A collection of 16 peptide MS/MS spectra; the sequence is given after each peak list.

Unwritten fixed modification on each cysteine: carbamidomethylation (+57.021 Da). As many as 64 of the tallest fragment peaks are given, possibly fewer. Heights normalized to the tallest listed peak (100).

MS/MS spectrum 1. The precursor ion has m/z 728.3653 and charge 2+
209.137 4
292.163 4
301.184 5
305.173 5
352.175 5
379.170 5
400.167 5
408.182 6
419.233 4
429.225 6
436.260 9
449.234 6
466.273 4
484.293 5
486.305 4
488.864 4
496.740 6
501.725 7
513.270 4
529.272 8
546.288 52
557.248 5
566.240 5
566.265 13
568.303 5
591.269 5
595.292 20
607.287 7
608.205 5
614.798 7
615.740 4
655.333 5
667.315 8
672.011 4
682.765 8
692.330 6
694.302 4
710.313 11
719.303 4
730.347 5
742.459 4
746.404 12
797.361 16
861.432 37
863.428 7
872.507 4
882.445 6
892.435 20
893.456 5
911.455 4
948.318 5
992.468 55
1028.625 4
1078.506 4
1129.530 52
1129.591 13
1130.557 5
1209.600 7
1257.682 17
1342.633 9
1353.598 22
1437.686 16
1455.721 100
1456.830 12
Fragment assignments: 449.23 y3; 546.29 y4; 746.40 y6; 861.43 y7; 992.47 y8; 496.74 y8²⁺; 1129.53 y9; 614.80 y10²⁺; 1342.63 y11; 595.29 b5; 797.36 b7; 892.44 b8-H2O; 1455.72 prec
Likeliest peptide: LNVHMDSIPHHR, confident
Error: -2.8 ppm
Explained intensity: 54%
Species: Mus musculus

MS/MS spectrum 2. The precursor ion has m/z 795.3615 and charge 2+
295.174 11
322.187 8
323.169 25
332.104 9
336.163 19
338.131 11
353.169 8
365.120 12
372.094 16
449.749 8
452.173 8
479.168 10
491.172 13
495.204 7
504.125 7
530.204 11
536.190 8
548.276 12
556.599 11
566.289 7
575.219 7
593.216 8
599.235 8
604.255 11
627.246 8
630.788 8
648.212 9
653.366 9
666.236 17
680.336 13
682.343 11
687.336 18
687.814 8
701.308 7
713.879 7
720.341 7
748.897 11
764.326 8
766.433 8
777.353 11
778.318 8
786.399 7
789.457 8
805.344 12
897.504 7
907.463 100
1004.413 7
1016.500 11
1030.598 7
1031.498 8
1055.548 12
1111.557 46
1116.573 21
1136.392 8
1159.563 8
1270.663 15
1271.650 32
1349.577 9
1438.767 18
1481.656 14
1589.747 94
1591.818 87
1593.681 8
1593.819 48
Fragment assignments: 566.29 y4; 680.34 y5; 907.46 y7; 1111.56 y9; 479.17 b4; 536.19 b5; 548.28 y4-H2O; 777.35 y6-NH3; 666.24 b6-NH3; 332.10 int(GNC)
Likeliest peptide: FGNCGFINNEYVR, probable
Error: -0.5 ppm
Explained intensity: 23%
Species: Mus musculus

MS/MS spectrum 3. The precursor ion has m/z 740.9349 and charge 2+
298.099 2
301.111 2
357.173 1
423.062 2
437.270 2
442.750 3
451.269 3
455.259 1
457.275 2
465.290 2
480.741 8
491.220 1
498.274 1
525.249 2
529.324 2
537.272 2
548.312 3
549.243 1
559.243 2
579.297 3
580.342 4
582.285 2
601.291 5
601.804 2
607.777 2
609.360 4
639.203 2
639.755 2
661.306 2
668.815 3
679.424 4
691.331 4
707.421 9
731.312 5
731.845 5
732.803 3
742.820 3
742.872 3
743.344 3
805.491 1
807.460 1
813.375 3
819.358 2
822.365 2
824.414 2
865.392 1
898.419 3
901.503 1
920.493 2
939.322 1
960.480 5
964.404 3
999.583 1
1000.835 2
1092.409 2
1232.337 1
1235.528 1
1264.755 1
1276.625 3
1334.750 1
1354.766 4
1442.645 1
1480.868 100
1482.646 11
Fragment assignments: 580.34 y6; 437.27 y9²⁺; 707.42 b6; 451.27 b8²⁺; 548.31 b10²⁺; 1334.75 b13; 442.75 b8-NH3²⁺; 679.42 a6; 1480.87 prec
Likeliest peptide: RPEKPVPPPPPAAK, probable
Error: -0.6 ppm
Explained intensity: 48%
Species: Mus musculus

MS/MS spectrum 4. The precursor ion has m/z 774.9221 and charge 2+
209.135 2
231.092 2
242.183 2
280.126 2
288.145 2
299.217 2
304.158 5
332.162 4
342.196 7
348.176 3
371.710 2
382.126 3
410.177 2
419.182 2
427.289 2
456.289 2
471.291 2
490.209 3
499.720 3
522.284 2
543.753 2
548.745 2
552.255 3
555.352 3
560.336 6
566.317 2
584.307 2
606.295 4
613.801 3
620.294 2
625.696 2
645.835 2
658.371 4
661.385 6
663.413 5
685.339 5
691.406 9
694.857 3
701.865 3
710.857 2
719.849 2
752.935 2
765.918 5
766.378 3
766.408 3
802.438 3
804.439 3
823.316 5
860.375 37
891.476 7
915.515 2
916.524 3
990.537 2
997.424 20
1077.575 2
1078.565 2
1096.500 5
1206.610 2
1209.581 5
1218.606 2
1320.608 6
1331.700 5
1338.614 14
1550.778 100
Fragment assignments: 560.34 y5; 661.39 y6; 891.48 y8; 990.54 y9; 1077.58 y10; 1206.61 y11; 242.18 b2; 658.37 b6; 701.87 b13²⁺; 471.29 y4-H2O; 645.84 y12-NH3²⁺; 765.92 prec-H2O²⁺; 766.41 prec-NH3²⁺
Likeliest peptide: KITESVTETAQTIK, probable
Error: -7.1 ppm
Explained intensity: 13%
Species: Mus musculus

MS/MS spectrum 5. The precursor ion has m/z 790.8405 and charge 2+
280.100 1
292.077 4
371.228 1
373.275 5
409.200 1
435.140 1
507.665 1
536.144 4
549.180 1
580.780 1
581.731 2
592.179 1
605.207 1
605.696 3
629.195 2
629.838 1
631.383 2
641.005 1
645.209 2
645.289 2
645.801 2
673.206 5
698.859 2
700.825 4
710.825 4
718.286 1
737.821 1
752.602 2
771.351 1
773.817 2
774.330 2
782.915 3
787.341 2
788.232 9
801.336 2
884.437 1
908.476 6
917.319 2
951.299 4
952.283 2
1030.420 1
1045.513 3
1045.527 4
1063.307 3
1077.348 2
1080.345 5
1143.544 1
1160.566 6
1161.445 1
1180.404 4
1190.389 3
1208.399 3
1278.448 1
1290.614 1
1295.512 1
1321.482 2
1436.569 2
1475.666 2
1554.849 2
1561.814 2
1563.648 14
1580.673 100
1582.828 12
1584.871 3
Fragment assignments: 373.28 y3; 908.48 y7; 1045.53 y8; 1160.57 y9; 580.78 y9²⁺; 710.83 y11²⁺; 292.08 b2; 536.14 b4; 673.21 b5; 788.23 b6; 951.30 b7; 1080.35 b8; 1208.40 b9; 1321.48 b10; 1143.54 y9-NH3; 1190.39 b9-H2O; 645.21 a5; 1180.40 a9; 1580.67 prec
Likeliest peptide: CMEDHDYEQLLK, confident
Error: +1.1 ppm
Explained intensity: 63%
Species: Mus musculus

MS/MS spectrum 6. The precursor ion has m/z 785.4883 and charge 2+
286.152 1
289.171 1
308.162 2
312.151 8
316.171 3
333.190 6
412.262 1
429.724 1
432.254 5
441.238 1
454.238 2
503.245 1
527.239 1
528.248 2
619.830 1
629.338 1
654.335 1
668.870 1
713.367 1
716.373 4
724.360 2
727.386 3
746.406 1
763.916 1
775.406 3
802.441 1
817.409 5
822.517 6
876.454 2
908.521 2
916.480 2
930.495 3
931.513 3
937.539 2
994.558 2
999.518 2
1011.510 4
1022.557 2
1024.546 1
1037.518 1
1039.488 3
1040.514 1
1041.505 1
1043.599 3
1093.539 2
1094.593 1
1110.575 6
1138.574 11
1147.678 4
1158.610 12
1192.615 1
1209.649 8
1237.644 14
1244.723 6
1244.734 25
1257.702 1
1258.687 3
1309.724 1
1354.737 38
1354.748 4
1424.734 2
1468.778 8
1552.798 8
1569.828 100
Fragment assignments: 822.52 y7; 937.54 y8; 1147.68 y10; 1244.73 y11
Likeliest peptide: LVLPPLDPLNLPLR, probable
Error: -2.1 ppm
Explained intensity: 10%
Species: Mus musculus

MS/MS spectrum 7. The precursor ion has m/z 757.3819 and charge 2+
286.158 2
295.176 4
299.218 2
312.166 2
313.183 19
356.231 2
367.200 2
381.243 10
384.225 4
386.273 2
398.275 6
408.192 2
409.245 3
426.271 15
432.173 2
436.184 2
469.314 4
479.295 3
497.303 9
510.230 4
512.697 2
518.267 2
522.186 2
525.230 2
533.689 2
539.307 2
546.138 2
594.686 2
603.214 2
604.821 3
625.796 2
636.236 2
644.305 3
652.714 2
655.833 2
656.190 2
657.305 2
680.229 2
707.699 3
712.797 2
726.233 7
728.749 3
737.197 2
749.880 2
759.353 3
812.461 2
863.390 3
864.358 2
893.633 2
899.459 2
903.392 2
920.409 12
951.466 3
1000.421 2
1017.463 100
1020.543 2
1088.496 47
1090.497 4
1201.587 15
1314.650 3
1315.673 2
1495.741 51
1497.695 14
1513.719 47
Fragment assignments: 518.27 y4; 863.39 y7; 920.41 y8; 1017.46 y9; 1088.50 y10; 1201.59 y11; 1314.65 y12; 313.18 b3; 426.27 b4; 497.30 b5; 903.39 y8-NH3; 1000.42 y9-NH3; 295.18 b3-H2O; 409.25 b4-NH3; 479.30 b5-H2O; 398.28 a4; 469.31 a5
Likeliest peptide: QALIAPGDTESQQR, confident
Error: -2.6 ppm
Explained intensity: 53%
Species: Mus musculus

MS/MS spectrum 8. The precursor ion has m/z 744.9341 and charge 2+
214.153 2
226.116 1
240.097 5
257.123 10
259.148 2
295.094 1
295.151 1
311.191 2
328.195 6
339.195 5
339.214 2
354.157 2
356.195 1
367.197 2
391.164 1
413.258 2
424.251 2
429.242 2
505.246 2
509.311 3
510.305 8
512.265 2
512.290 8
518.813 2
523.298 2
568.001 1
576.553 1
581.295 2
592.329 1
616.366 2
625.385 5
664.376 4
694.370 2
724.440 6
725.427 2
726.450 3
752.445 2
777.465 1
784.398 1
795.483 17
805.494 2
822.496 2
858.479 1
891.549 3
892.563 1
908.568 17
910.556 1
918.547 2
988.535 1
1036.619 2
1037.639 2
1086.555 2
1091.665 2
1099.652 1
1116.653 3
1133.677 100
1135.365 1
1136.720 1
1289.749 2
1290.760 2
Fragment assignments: 512.29 y4; 625.39 y5; 724.44 y6; 795.48 y7; 908.57 y8; 1036.62 y9; 518.81 y9²⁺; 1133.68 y10; 1289.75 y12; 257.12 b3; 356.20 b4; 581.30 b6; 295.15 y2-NH3; 777.47 y7-H2O; 891.55 y8-NH3; 510.31 y9-NH3²⁺; 1116.65 y10-NH3; 240.10 b3-NH3; 328.20 a4; 226.12 int(PQ); 1290.76 y12 M+1
Likeliest peptide: AQGVPQIAVLVTHR, confident
Error: -2.4 ppm
Explained intensity: 73%
Species: Mus musculus

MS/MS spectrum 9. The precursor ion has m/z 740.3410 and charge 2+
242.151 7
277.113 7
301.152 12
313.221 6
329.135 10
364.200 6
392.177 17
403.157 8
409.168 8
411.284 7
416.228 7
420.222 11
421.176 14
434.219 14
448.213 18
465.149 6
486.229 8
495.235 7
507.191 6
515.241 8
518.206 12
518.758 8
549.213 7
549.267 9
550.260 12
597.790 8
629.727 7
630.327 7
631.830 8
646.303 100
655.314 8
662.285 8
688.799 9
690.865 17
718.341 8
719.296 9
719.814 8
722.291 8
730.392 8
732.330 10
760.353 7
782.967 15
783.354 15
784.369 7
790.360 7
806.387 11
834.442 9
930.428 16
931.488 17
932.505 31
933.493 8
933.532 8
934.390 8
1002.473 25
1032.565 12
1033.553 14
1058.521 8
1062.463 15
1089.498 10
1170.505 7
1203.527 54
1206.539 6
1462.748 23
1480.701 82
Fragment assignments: 434.22 y4; 646.30 y6; 783.35 y7; 930.43 y8; 1203.53 y11; 392.18 b3; 550.26 b5
Likeliest peptide: LYDSAFHPDTGEK, confident
Error: -0.2 ppm
Explained intensity: 26%
Species: Mus musculus

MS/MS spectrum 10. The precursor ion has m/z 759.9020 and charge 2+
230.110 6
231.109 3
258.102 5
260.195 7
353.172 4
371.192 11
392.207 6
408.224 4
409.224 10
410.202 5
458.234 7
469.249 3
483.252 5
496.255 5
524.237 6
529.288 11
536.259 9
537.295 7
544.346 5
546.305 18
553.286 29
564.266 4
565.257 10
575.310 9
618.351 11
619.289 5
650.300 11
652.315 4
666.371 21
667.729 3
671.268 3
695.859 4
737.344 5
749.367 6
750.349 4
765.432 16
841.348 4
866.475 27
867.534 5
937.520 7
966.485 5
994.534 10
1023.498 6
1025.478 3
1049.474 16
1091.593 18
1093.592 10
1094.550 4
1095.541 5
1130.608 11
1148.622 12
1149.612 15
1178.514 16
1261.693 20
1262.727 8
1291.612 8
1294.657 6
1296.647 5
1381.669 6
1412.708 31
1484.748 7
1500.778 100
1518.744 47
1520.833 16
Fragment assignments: 409.22 y3; 496.26 y4; 553.29 y5; 666.37 y6; 765.43 y7; 866.48 y8; 937.52 y9; 994.53 y10; 1091.59 y11; 546.31 y11²⁺; 1148.62 y12; 1261.69 y13; 371.19 b3; 392.21 y3-NH3; 536.26 y5-NH3; 537.30 y11-H2O²⁺; 1130.61 y12-H2O; 410.20 b4-H2O; 565.26 b6-NH3; 737.34 b8-NH3; 230.11 a2
Likeliest peptide: QELGPGATVLGSPHR, confident
Error: -3.7 ppm
Explained intensity: 37%
Species: Mus musculus

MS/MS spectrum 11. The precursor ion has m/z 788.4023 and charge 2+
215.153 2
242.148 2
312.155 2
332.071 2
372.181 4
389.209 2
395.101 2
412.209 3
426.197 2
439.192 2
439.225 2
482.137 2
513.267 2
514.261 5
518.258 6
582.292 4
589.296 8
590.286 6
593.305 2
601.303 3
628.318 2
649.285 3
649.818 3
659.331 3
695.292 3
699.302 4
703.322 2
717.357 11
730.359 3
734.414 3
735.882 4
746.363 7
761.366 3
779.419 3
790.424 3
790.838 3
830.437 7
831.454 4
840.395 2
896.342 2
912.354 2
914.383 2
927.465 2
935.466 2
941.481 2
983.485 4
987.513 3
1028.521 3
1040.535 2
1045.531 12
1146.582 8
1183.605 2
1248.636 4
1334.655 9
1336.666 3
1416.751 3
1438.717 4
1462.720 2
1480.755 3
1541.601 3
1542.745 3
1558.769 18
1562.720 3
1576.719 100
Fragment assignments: 389.21 y3; 518.26 y4; 589.30 y5; 717.36 y6; 830.44 y7; 1045.53 y9; 1146.58 y10; 1334.66 y12; 1462.72 y13; 242.15 b2; 746.36 b7; 987.51 b9; 941.48 y8-NH3; 514.26 y9-H2O²⁺; 312.16 b3-NH3; 513.27 b5-H2O; 1040.54 b10-H2O
Likeliest peptide: LQSTTSQLQAEQNK, confident
Error: +0.0 ppm
Explained intensity: 27%
Species: Mus musculus

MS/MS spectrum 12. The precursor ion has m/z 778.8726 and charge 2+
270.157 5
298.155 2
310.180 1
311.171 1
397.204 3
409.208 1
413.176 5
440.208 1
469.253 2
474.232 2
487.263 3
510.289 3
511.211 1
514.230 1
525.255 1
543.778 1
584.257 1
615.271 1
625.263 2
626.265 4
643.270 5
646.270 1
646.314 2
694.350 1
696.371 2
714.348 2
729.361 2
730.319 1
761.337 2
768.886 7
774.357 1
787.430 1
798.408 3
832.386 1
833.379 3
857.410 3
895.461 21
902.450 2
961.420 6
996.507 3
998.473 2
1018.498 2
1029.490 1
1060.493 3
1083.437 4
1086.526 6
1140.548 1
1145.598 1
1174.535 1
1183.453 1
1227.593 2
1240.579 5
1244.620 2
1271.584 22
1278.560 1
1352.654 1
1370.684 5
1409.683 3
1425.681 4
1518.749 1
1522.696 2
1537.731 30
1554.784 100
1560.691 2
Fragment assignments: 646.31 y6; 761.34 y7; 832.39 y8; 961.42 y9; 1060.49 y10; 1174.54 y11; 1271.58 y12
Likeliest peptide: VWPNVEADGSEPTR, probable
Error: +2.5 ppm
Explained intensity: 12%
Species: Mus musculus

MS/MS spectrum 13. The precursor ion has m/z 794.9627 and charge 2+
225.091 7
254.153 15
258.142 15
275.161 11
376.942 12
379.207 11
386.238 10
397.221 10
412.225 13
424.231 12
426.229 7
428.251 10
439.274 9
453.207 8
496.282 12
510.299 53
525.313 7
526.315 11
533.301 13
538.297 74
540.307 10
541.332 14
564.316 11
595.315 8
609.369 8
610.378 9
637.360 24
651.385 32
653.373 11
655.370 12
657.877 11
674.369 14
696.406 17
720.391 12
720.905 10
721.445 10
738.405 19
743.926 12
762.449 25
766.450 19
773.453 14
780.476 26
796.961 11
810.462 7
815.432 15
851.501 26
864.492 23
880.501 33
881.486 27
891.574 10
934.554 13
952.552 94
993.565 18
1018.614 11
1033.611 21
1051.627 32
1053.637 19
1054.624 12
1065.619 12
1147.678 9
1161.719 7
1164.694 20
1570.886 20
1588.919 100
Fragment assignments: 412.23 y3; 525.31 y4; 780.48 y7; 851.50 y8; 952.55 y9; 1051.63 y10; 526.32 y10²⁺; 1164.69 y11; 651.39 y12²⁺; 538.30 b5; 637.36 b6; 738.41 b7; 880.50 b9; 993.57 b10; 657.88 b13²⁺; 258.14 y2-NH3; 934.55 y9-H2O; 1033.61 y10-H2O; 1147.68 y11-NH3; 720.39 b7-H2O; 510.30 a5; 609.37 a6; 1588.92 prec; 379.21 int(LHQ)
Likeliest peptide: LSSHLVTAALALHQK, confident
Error: +0.7 ppm
Explained intensity: 57%
Species: Mus musculus

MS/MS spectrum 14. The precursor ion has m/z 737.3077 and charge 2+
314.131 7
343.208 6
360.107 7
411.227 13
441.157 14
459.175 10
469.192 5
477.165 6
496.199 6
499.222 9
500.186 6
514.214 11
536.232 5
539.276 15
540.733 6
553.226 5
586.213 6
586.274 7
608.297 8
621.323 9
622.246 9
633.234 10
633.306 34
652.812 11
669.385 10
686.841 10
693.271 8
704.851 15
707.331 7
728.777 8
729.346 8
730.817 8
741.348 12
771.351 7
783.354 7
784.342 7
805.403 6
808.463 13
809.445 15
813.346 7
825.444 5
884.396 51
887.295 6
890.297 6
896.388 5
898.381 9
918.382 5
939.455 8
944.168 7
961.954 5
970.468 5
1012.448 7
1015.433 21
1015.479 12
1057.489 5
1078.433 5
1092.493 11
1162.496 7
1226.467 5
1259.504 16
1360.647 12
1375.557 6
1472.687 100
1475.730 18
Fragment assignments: 411.23 y3; 539.28 y4; 783.35 y6; 884.40 y7; 1015.43 y8; 1259.50 y10; 459.18 b4; 499.22 y8-H2O²⁺; 441.16 b4-H2O; 477.17 int(EDMT)
Likeliest peptide: VDEDMTDEQTYK, confident
Error: +2.1 ppm
Explained intensity: 23%
Species: Mus musculus

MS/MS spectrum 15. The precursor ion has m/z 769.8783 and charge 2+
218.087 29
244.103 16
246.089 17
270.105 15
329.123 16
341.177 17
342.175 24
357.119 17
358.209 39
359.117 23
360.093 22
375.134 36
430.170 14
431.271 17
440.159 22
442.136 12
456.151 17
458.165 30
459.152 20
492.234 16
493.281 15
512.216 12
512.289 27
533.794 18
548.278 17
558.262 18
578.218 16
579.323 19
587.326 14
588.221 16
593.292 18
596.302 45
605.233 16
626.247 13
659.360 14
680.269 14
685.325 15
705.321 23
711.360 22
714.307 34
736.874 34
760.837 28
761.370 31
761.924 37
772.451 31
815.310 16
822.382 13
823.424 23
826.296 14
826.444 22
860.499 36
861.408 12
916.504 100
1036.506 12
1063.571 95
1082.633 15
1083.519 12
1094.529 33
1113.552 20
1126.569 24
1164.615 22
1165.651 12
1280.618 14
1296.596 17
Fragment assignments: 358.21 y3; 772.45 y7; 916.50 y9; 1063.57 y10; 1164.62 y11; 375.13 b3; 680.27 b6; 341.18 y3-NH3; 357.12 b3-H2O; 458.17 b4-H2O; 459.15 b4-NH3; 605.23 b5-H2O; 761.37 prec-NH3²⁺
Likeliest peptide: ENMTFGSTLVTNPK, probable
Error: -1.7 ppm
Explained intensity: 32%
Species: Mus musculus

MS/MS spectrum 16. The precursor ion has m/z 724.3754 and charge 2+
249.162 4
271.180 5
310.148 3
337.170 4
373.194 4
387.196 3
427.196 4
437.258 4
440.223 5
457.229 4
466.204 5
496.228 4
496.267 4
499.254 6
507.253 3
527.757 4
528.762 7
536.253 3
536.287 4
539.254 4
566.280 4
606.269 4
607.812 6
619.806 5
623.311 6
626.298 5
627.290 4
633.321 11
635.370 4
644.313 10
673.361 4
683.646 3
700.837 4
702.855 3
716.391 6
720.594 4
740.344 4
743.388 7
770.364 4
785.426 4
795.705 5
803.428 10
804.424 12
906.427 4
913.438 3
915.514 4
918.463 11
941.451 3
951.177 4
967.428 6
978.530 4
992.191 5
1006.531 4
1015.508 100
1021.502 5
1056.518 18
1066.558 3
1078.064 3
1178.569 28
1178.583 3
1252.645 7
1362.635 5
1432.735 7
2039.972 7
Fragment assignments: 633.32 y5; 803.43 y7; 918.46 y8; 1015.51 y9; 1178.57 y10; 499.25 y9-H2O²⁺
Likeliest peptide: GVLYPDGLELSER, probable
Error: +0.5 ppm
Explained intensity: 37%
Species: Mus musculus

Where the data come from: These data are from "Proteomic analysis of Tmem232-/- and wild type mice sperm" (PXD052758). Derived from Mus musculus. Proteins were proteolysed with trypsin. Spectrometer: timsTOF Pro. Fragment m/z values are singly charged equivalents where a charge could be assigned, and as recorded otherwise.